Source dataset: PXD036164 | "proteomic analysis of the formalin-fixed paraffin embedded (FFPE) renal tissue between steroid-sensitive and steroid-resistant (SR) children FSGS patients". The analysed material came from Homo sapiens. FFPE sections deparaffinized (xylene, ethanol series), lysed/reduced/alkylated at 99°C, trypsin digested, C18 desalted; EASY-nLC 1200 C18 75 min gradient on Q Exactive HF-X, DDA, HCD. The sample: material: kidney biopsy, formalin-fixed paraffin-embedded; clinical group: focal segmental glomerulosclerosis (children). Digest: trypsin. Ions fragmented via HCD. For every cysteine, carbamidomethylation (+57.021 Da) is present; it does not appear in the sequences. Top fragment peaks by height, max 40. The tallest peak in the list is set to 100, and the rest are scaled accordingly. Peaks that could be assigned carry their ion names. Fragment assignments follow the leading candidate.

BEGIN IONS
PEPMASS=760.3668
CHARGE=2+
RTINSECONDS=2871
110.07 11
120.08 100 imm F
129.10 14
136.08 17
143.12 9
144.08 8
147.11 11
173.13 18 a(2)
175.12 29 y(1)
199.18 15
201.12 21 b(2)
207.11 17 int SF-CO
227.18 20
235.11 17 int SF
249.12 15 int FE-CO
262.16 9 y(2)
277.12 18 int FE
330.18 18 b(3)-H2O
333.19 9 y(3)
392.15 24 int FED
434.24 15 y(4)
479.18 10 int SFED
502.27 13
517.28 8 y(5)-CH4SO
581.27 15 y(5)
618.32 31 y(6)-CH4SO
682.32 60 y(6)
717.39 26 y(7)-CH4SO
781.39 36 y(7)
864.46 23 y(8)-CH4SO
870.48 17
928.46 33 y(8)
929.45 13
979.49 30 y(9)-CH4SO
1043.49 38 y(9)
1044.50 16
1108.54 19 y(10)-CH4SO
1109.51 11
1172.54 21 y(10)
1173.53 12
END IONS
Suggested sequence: LSFEDFVTM(ox)TASR - very high
Chemical formula: C66H102N16O23S; Calculated mass: 1518.7024 Da; Intensity explained: 78%; Cleavages seen: 11 of 12; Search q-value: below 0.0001; Species: Homo sapiens; Order not fixed by the main ion series: L1-S2